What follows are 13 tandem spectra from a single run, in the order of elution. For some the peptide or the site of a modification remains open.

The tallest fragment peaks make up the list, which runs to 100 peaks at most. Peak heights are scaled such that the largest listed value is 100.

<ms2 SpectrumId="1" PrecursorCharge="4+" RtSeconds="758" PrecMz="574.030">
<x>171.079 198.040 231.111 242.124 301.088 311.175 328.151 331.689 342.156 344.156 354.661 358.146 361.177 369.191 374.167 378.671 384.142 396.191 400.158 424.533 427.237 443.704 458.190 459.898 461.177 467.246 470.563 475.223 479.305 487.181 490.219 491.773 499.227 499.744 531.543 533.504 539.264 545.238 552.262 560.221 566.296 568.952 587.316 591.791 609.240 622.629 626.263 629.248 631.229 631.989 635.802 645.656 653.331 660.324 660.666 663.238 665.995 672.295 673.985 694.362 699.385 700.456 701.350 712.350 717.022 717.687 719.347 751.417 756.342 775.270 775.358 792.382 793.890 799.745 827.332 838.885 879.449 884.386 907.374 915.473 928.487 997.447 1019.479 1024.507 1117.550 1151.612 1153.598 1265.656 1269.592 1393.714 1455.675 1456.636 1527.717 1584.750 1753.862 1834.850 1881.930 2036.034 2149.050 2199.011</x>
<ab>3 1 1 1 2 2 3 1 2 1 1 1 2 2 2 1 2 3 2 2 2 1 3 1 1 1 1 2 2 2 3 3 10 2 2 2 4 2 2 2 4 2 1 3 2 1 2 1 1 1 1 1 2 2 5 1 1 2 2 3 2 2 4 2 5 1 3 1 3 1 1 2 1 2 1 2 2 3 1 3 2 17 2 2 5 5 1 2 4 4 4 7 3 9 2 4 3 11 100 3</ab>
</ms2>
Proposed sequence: GSP(ox)GPQGIKGESGKP(ox)GASGHNGER (about even)
Measured neutral mass: 2292.091 Da
Ion assignments:
y22	2149.050
y10	997.447
y10²⁺	499.227
y22³⁺	717.022
y13	1269.592
y15	1455.675
int(P(ox)GPQGI)	566.296
y12²⁺	591.791
y7	756.342
y19	1881.930
y9	884.386
y10-H2O²⁺	490.219
int(P(ox)GPQ)	396.191
y18	1753.862
b11	1024.507
y16²⁺	792.382
y4	475.223
y20³⁺	660.324
y3	361.177
b15³⁺	470.563
y3-NH3	344.156
y7²⁺	378.671

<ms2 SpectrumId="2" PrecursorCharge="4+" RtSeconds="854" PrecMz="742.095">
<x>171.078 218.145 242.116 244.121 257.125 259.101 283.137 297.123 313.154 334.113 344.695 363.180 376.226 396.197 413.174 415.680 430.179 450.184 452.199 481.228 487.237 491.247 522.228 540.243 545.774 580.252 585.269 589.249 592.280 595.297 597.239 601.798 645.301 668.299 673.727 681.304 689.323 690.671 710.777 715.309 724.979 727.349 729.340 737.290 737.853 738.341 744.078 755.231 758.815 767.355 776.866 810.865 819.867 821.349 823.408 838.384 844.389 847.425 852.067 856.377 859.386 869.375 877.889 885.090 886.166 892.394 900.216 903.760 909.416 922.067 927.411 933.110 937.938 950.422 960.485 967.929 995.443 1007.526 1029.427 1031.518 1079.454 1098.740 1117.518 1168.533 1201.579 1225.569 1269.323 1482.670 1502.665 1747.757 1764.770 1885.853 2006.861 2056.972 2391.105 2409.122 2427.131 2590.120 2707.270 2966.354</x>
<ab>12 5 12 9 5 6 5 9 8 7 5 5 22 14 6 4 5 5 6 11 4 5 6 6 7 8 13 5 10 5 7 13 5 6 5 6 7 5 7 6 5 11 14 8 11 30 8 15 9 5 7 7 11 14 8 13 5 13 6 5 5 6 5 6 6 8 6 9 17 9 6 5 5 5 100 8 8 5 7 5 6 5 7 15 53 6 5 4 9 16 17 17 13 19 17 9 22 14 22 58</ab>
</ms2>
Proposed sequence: GP(ox)SGPQGPSGAP(ox)GP(ox)KGNSGEP(ox)GAP(ox)GNKGDTGAK (less likely); else GPSGP(ox)QGPSGAP(ox)GP(ox)KGNSGEP(ox)GAP(ox)GNKGDTGAK (less likely)
Same sequence; the site is what is uncertain.
Measured neutral mass: 2964.351 Da
Ion assignments, assuming the first:
y10	960.485
y13	1201.579
y4	376.226
y22	2056.972
b11	909.416
b20	1764.770
b20-NH3	1747.757
y16-NH3²⁺	729.340
b10-NH3	821.349
b29	2590.120
int(P(ox)GNKGD)	585.269
y9	847.425
b10	838.384
int(SGP)	242.116
b2	171.078
y16²⁺	737.853
y13-H2O²⁺	592.280
y27-NH3	2409.122
b4-H2O	297.123
int(PSGA)	313.154
b22²⁺	967.929
b11-NH3	892.394
b16²⁺	689.323
b13	1079.454
b6-H2O	522.228
b6	540.243
y28³⁺	852.067
y11	1031.518
y5	491.247

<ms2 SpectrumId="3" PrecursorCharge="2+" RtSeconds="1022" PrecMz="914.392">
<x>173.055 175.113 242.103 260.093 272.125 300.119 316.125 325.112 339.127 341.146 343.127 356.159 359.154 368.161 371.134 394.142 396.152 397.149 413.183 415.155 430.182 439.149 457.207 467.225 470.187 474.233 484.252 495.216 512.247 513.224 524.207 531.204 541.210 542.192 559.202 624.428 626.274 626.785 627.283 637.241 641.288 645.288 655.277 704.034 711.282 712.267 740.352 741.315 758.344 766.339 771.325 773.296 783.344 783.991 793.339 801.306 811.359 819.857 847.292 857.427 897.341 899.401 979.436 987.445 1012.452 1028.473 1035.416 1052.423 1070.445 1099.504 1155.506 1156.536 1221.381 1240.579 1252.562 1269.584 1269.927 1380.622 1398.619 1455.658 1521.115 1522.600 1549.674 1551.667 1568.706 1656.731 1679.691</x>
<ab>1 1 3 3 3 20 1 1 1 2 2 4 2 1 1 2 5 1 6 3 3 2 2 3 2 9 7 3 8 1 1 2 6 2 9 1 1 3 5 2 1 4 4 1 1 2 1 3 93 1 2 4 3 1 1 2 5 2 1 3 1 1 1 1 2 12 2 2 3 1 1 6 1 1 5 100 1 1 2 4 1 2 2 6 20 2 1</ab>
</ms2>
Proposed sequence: DGSP(ox)GEP(ox)GANGVP(ox)GNP(ox)GER (more likely than not)
Measured neutral mass: 1826.769 Da
Ion assignments:
y13	1269.584
y7	758.344
int(P(ox)GE)	300.119
y16	1568.706
y10	1028.473
b6	559.202
y4	474.233
int(P(ox)GANGV)	512.247
y16-NH3	1551.667
y12	1156.536
y13-NH3	1252.562
y6-H2O	627.283
y6	645.288
y15	1455.658
int(P(ox)GAN)	356.159
y7-NH3	741.315
y8	857.427
b12	1070.445
y13-NH3²⁺	626.785
y4-NH3	457.207
y17-NH3²⁺	819.857
int(P(ox)GEP(ox)G)	470.187
b12-H2O	1052.423
a6	531.204
y14	1398.619
y11	1099.504
y14-H2O	1380.622
b2	173.055

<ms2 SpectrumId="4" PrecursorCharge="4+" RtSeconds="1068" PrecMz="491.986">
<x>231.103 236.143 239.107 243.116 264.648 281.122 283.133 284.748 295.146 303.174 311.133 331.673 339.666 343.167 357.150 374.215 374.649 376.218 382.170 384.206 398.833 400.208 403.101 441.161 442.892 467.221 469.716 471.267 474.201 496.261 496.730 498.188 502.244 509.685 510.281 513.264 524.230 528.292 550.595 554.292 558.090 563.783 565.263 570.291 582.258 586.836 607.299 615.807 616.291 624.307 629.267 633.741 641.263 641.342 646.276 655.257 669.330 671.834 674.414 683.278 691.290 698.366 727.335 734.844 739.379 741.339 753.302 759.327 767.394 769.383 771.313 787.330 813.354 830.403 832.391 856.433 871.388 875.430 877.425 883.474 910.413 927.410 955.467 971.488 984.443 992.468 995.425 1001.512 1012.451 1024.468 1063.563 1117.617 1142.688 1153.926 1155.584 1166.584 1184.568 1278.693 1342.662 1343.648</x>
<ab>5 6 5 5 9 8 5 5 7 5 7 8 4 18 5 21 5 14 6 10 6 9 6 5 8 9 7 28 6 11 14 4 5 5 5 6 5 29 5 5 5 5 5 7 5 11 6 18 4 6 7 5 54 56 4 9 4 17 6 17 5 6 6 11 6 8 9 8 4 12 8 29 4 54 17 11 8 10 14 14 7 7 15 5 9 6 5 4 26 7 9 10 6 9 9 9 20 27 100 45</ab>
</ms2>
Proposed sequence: NGDRGETGPAGPSGAP(ox)GPAGAR (about even)
Measured neutral mass: 1963.915 Da
Ion assignments:
y7	641.342
b8	787.330
y6	528.292
y5	471.267
b11	1012.451
y4	374.215
y9	769.383
y10	856.433
y6²⁺	264.648
b6	629.267
y7-NH3	624.307
y3	303.174
b7-NH3²⁺	357.150
b11-NH3	995.425

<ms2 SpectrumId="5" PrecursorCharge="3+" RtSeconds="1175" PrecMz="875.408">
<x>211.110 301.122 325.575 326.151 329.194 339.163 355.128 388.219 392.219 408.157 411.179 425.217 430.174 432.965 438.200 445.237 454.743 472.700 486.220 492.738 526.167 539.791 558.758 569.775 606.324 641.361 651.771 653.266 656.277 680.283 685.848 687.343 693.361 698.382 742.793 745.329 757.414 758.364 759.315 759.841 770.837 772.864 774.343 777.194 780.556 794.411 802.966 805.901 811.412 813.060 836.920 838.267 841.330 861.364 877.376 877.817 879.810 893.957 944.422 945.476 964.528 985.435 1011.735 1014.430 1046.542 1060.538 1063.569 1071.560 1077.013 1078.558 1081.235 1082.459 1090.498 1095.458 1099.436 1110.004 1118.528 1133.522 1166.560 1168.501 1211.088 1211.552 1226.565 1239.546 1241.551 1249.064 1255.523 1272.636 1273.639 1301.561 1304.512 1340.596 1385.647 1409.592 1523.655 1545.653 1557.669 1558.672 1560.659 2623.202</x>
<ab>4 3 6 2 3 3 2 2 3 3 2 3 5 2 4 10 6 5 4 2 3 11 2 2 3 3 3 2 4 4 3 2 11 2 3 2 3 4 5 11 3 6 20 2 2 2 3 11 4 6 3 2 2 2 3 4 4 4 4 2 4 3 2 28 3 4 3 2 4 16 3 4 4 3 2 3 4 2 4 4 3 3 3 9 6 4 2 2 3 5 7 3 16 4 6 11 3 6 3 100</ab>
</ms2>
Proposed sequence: GDRGENGSP(ox)GAPGAP(ox)GHP(ox)GPP(ox)GPVGPSGK (less likely)
Measured neutral mass: 2623.202 Da
Ion assignments:
b11	1014.430
y12	1078.558
y18²⁺	805.901
y5	445.237
b14	1239.546
y10²⁺	454.743
y12-H2O	1060.538
b24²⁺	1090.498
int(P(ox)GPP(ox)G)	438.200
b13	1168.501
b16	1409.592
y7	641.361
y27²⁺	1226.565
y14 13C	1273.639
b25-H2O²⁺	1110.004
y8	698.382
y4	388.219
y9-NH3	794.411
y14	1272.636

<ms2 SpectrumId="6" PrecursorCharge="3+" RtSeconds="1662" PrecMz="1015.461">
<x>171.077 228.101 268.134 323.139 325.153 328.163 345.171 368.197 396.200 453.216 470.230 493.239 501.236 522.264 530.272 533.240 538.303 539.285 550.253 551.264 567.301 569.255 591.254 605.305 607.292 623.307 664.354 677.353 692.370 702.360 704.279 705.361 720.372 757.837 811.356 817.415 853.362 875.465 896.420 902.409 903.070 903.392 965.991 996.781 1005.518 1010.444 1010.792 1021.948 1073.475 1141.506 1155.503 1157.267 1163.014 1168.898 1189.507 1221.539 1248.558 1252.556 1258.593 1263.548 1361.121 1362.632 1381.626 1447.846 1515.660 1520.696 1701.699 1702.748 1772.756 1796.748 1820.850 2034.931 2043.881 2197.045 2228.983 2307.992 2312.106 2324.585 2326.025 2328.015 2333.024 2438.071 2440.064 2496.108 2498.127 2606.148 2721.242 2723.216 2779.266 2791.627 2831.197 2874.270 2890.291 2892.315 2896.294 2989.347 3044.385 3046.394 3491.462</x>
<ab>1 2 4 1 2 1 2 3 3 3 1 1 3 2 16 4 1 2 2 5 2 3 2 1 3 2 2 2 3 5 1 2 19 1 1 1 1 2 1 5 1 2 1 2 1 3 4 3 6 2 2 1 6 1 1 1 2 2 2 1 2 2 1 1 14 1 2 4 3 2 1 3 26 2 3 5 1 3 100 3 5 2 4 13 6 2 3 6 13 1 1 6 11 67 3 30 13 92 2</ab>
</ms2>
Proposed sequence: GPP(ox)GPQGLPGQP(ox)GTAGEP(ox)GRDGNP(ox)GSDGQP(ox)GR (less likely); else GP(ox)PGPQGLPGQP(ox)GTAGEP(ox)GRDGNP(ox)GSDGQP(ox)GR (less likely)
Same sequence; the site is what is uncertain.
Measured neutral mass: 3043.361 Da
Ion assignments, assuming the first:
b8	720.372
y5	530.272
precursor	3044.385
y30	2890.291
y24²⁺	1163.014
b27-NH3	2498.127
y11	1073.475
b8-H2O	702.360
y24-NH3	2307.992
y9	902.409
b6-NH3	533.240
b3	268.134
b7	607.292
y21²⁺	1021.948
b6	550.253
b4	325.153
y25	2438.071
y27-NH3	2606.148
y15²⁺	757.837
b9	817.415
y3-NH3	328.163

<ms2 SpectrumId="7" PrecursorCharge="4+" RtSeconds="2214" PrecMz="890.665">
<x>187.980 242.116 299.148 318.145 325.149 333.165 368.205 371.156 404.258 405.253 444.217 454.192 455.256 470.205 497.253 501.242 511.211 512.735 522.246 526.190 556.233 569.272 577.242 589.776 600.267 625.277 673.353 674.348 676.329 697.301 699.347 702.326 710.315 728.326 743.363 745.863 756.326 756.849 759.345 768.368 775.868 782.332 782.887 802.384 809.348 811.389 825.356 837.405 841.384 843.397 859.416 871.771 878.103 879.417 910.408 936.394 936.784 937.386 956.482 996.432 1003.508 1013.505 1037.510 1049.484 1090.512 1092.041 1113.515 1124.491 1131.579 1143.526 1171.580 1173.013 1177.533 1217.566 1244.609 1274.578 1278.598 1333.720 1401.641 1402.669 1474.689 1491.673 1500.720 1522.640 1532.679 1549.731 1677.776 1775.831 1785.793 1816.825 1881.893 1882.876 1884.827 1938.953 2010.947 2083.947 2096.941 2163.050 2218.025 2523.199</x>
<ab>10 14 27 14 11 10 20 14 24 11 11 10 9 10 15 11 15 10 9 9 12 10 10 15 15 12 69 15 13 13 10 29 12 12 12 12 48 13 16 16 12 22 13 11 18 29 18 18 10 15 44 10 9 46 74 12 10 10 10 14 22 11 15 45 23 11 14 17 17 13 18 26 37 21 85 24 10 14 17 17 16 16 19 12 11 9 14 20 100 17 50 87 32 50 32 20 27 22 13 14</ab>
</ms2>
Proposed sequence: none found
Measured neutral mass: 3558.631 Da

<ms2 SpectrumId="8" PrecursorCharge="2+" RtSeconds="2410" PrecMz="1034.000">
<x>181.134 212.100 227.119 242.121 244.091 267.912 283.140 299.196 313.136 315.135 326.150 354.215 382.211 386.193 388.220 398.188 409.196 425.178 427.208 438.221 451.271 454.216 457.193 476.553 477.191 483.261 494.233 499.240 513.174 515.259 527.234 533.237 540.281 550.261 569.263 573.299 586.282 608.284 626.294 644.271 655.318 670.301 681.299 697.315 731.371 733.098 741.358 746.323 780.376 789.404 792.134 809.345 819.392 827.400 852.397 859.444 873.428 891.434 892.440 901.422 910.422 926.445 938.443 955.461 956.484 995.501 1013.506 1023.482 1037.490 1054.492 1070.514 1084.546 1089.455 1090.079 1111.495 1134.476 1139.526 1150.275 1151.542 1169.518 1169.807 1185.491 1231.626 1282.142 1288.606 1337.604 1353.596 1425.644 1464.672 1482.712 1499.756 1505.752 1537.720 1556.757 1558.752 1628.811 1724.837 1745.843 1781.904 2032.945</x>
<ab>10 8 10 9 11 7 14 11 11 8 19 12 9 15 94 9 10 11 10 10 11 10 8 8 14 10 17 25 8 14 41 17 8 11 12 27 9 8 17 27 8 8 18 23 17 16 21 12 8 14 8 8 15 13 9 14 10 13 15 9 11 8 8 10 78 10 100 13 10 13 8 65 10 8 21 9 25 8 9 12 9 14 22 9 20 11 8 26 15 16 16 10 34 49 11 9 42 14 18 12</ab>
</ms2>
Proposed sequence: GEVGPAGPNGFAGPAGSAGQP(ox)GAK (more likely than not)
Measured neutral mass: 2065.985 Da
Ion assignments:
y12	1013.506
y4	388.220
y11	956.484
y13	1084.546
y18	1556.757
y20	1724.837
y6	573.299
y14	1231.626
b13	1111.495
y17-H2O²⁺	741.358
y15	1288.606
y8	731.371
y17-NH3	1482.712
y10	859.444
int(GPAG)	283.140
y21²⁺	891.434
b12	1054.492
b7-H2O	550.261
y12-H2O	995.501

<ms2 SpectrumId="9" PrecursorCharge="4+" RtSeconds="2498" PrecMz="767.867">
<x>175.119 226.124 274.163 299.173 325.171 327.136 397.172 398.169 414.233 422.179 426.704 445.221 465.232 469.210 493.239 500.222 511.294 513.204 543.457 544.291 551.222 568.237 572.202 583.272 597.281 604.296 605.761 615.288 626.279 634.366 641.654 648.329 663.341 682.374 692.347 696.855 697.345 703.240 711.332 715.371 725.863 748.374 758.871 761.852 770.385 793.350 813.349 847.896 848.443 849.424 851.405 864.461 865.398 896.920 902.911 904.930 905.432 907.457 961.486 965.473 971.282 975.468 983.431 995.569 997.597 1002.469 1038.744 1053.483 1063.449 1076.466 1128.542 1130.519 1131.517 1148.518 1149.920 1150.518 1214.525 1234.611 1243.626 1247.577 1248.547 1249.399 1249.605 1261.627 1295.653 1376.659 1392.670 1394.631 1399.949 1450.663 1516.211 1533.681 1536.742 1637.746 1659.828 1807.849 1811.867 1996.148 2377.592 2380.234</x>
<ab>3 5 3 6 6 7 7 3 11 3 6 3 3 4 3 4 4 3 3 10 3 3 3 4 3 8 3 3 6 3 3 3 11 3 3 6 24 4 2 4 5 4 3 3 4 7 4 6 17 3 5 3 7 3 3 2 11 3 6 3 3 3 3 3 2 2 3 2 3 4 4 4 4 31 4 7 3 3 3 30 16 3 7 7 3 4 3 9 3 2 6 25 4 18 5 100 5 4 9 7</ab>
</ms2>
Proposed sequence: GDAGPP(ox)GPQGLQGIP(ox)GTSGPP(ox)GENGKPGEP(ox)GPK (less likely)
Measured neutral mass: 3067.439 Da
Ion assignments:
y19	1807.849
b13	1148.518
y7	697.345
y17	1637.746
y4	414.233
b9	793.350
b14	1261.627
int(PP(ox)GE)	397.172
y14²⁺	696.855
int(QGL)	299.173
y18²⁺	847.896
y6-NH3	583.272
b13-NH3	1131.517
b13-H2O	1130.519
y16	1536.742
y9-H2O	864.461
b7	568.237
int(PP(ox)GPQ)	493.239
b5	398.169
b14-H2O	1243.626
y14	1392.670

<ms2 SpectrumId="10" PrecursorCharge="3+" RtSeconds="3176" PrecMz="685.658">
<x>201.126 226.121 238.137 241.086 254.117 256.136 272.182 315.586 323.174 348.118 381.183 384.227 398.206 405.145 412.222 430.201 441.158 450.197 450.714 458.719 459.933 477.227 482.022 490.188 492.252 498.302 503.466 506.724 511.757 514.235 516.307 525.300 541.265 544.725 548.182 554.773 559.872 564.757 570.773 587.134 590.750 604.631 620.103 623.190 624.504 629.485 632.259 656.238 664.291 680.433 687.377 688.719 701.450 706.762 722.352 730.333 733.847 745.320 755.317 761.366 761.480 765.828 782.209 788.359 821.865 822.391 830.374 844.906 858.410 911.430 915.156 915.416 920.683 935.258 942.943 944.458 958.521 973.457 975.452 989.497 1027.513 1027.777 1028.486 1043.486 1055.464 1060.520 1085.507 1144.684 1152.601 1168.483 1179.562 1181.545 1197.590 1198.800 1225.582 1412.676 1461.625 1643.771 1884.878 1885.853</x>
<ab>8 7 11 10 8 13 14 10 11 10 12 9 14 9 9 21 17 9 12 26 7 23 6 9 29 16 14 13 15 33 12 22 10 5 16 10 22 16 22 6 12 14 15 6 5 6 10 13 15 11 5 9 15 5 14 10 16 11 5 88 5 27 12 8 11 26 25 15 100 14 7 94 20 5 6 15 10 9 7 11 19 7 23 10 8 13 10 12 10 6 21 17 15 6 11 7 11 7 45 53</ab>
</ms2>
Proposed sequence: GLP(ox)GALGEM(ox)GPQGPPGDP(ox)GFR (less likely)
Measured neutral mass: 2053.952 Da
Ion assignments:
b9	858.410
b10	915.416
y7	761.366
y19	1884.878
y4	492.252
y15²⁺	765.828
y16²⁺	822.391
b6	525.300
y11²⁺	570.773
b13-H2O	1179.562
y13-NH3²⁺	664.291
y7²⁺	381.183
b4-H2O	323.174
int(P(ox)GALGE)	541.265
y10	1043.486
a5	384.227
b5	412.222
y16	1643.771
y19²⁺	942.943

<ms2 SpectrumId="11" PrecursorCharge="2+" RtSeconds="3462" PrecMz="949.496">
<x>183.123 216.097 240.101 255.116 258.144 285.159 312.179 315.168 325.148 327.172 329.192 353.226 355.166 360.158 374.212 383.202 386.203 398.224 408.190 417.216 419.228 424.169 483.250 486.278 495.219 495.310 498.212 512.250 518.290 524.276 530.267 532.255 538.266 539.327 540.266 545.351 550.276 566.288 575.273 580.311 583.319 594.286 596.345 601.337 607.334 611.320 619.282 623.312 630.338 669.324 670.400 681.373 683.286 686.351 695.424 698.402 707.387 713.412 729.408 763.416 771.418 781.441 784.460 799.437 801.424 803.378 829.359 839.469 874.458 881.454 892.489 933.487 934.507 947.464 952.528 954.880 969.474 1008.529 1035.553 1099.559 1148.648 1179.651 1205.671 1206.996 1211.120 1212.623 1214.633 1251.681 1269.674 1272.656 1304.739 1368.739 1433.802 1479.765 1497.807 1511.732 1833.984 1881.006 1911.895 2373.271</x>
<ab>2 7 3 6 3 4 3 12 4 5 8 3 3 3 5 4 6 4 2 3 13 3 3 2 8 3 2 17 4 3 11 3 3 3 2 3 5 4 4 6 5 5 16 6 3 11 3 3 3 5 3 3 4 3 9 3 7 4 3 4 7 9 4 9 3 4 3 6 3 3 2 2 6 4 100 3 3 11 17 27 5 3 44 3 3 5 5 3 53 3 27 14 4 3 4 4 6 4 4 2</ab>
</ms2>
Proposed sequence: SGLGSQVGLM(ox)P(ox)GSVGPIGPR (highly likely)
Bond coverage: 12 of 19 | Species: Rattus norvegicus | Measured neutral mass: 1896.977 Da
Ion assignments:
y10	952.528
y13	1269.674
y13-CH4SO	1205.671
y11	1099.559
y14-CH4SO	1304.739
b6-H2O	512.250
y6	596.345
y14	1368.739
b4	315.168
b6	530.267
b7-H2O	611.320
y7	695.424
b9	799.437
y3	329.192
int(SQ)	216.097
y9	839.469
int(LGSQ)	386.203
y10-H2O	934.507
y11²⁺	550.276
y12	1212.623
y12-CH4SO	1148.648
b8-NH3	669.324
int(QVG)	285.159
y5	539.327
y15-NH3	1479.765
b3	258.144
b8	686.351
int(VGLM(ox))	417.216

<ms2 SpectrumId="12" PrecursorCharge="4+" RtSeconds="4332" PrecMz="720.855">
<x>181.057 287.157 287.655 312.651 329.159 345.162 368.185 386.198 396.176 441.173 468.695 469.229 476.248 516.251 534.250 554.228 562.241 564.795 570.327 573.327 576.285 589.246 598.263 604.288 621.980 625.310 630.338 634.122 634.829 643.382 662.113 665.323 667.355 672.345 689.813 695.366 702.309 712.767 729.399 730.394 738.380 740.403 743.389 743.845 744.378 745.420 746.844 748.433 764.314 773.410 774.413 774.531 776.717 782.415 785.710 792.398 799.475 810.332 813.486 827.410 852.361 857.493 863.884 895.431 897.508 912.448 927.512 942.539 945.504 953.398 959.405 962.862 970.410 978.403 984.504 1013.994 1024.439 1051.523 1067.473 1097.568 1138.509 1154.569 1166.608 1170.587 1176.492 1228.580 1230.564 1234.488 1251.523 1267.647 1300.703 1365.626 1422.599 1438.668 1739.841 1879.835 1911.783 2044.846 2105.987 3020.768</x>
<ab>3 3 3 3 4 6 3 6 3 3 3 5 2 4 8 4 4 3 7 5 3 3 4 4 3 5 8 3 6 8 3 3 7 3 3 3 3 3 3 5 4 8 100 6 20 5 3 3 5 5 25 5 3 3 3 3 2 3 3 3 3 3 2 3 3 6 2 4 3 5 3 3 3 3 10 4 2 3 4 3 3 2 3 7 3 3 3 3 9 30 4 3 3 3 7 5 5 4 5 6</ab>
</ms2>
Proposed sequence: GFTGLQGLP(ox)GP(ox)P(ox)GPNGEQGSAGIP(ox)GPFGPR (about even)
Measured neutral mass: 2879.391 Da
Ion assignments:
y7	743.389
b8	774.413
y6	630.338
b12	1170.587
b4-H2O	345.162
y19²⁺	912.448
b20-NH3	1879.835
b15	1438.668
y17²⁺	827.410
y5²⁺	287.157
y12²⁺	564.795
b5	476.248

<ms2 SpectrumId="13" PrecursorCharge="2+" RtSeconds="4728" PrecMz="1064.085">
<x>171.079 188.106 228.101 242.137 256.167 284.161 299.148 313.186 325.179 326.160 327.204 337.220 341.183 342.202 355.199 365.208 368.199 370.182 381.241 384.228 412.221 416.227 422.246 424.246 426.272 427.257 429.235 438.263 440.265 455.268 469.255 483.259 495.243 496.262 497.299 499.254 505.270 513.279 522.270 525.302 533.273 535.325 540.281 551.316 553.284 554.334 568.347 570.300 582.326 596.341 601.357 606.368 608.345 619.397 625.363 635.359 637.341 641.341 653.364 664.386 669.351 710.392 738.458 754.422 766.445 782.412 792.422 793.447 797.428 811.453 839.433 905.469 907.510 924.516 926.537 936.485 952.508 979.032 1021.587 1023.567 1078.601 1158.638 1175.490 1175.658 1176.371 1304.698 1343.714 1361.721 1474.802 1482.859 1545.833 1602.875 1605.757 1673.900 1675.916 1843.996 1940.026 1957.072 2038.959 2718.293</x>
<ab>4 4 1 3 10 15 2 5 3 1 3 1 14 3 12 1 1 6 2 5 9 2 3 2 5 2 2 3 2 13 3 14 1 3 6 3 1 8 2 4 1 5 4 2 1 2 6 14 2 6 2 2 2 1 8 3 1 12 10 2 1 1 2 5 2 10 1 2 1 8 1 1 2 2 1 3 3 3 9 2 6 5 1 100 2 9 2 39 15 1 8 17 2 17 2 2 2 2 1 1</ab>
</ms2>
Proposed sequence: GLP(ox)GIAGALGEPGPLGIAGPP(ox)GAR (more likely than not)
Measured neutral mass: 2126.155 Da
Ion assignments:
y13	1175.658
y15	1361.721
y19	1673.900
y18	1602.875
y16	1474.802
b3	284.161
b4	341.183
int(P(ox)GIAGA)	483.259
y6	570.300
int(P(ox)GIA)	355.199
y7	641.341
a3	256.167
b8	653.364
y14	1304.698
y11	1021.587
int(P(ox)GIAG)	412.221
y17	1545.833
y9	811.453
y5	513.279
y12	1078.601
a4	313.186
int(PGPLGI)	535.325
y13-NH3	1158.638
y8	754.422
b6	525.302
y22²⁺	979.032
b8-H2O	635.359
b11	952.508
y4	416.227
y10	924.516
y10-NH3	907.510
y21	1843.996
a7	554.334
y15-H2O	1343.714
b9	766.445
y22-NH3	1940.026
b7	582.326
y22	1957.072

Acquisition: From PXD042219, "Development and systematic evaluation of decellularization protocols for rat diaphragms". Species of origin: Rattus norvegicus. The study compares decellularization protocols for rat diaphragms using 1% or 0.1% sodium dodecyl sulfate or 4% sodium deoxycholate, applied by orbital shaking or retrograde perfusion through the vena cava. Decellularized matrices were assessed by DNA quantification, biomechanics, histology, electron microscopy and proteomics. Cleavage enzyme: trypsin. Analysis was carried out on impact II.